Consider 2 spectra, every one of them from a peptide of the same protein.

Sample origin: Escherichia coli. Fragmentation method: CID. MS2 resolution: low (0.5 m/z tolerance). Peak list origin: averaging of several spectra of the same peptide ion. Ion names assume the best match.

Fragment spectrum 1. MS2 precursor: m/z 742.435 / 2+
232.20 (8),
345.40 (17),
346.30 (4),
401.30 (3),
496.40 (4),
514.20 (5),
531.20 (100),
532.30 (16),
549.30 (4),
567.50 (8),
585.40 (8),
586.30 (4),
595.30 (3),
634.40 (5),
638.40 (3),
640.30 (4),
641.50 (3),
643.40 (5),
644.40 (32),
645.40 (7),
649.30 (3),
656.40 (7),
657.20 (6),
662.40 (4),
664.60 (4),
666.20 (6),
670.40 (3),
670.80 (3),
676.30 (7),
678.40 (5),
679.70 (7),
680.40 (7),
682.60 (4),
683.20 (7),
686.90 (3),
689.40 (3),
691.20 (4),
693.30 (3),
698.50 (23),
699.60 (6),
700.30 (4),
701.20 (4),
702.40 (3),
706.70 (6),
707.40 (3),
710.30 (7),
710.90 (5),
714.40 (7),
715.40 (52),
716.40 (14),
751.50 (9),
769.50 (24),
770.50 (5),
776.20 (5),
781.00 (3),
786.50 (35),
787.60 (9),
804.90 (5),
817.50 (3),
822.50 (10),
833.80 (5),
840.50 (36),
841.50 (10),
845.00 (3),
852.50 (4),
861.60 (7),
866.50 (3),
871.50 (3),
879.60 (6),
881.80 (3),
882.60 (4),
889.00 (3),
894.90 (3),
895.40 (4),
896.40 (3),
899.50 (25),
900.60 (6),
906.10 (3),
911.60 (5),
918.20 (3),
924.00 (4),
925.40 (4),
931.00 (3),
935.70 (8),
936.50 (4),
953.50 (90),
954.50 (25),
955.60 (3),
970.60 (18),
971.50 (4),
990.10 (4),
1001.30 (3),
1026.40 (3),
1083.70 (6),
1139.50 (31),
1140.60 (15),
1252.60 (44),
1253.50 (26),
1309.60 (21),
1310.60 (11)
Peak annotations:
y2 +GR	232.20
y3 +L	345.40
y4 +W	531.20
y5 +L	644.40
y6 +A	715.40
y7 +A	786.50
y8 +L	899.50
y9 +A	970.60
y10 +L	1083.70
b4	401.30
b6 +LA	585.40
b7 +L	698.50
b8 +A	769.50
b9 +A	840.50
b10 +L	953.50
b11 +W	1139.50
b12 +L	1252.60
b13 +G	1309.60
y8-NH3	882.60
b5-H2O	496.40
b7-H2O	680.40
b8-H2O	751.50
b9-H2O	822.50
b10-H2O	935.70
y4 isotope	532.30
b6 isotope	586.30
y5 isotope	645.40
b7 isotope	699.60
y6 isotope	716.40
b8 isotope	770.50
y7 isotope	787.60
b9 isotope	841.50
y8 isotope	900.60
b10 isotope	954.50
y9 isotope	971.50
b11 isotope	1140.60
b12 isotope	1253.50
b13 isotope	1310.60
Matches:
1. TDLALALAALWLGR (0.99)

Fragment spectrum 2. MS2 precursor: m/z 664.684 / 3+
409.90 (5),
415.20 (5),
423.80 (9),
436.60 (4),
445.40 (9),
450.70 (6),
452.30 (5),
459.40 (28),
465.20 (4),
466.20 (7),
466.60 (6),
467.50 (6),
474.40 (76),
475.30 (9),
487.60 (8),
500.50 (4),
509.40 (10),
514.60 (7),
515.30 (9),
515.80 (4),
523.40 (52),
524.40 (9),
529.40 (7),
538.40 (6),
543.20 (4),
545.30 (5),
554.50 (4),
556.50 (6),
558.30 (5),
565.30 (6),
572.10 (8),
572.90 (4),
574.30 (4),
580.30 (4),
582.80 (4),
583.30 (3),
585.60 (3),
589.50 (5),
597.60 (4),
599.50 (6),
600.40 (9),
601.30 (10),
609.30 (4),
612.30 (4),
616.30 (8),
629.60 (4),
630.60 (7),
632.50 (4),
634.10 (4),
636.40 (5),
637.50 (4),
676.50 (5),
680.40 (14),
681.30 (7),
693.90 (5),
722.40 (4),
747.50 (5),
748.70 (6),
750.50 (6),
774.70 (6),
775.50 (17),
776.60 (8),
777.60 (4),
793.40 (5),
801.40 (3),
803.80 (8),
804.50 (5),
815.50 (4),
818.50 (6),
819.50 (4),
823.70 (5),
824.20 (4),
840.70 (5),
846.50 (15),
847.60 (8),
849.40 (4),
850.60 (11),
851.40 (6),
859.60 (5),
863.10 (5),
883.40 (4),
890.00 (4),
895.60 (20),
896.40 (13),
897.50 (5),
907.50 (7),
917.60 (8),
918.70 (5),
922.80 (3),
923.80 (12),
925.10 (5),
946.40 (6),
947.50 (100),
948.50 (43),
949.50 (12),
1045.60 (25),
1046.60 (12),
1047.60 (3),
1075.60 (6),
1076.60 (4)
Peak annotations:
y5	680.40
y6 +I	793.40
y8 +PG	947.50
y8^2+	474.40
y9 +Q	1075.60
b4	466.20
b6 +PL	676.50
b7 +V	775.50
b8 +A	846.50
b8^2+	423.80
b9 +A	917.60
b9^2+	459.40
b10 +Q	1045.60
b10^2+	523.40
b11^2+ +P	572.10
b17^2+	923.80
b12^2+ or y11-H2O^2+	600.40
y7 or b16-NH3^2+	850.60
y5 isotope	681.30
b7 isotope	776.60
b8 isotope	847.60
b9 isotope	918.70
y8 isotope	948.50
b10 isotope	1046.60
y9 isotope	1076.60
Matches:
1. SQHLPLVAAQPGIWM[Oxidation]AEK (0.99)

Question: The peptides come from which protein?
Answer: Enterobactin synthase component F (entF, P11454).

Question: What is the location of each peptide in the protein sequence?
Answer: SQHLPLVAAQPGIWMAEK (2-19), TDLALALAALWLGR (249-262).

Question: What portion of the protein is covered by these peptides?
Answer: Of 1293 residues, they cover 32 (2%).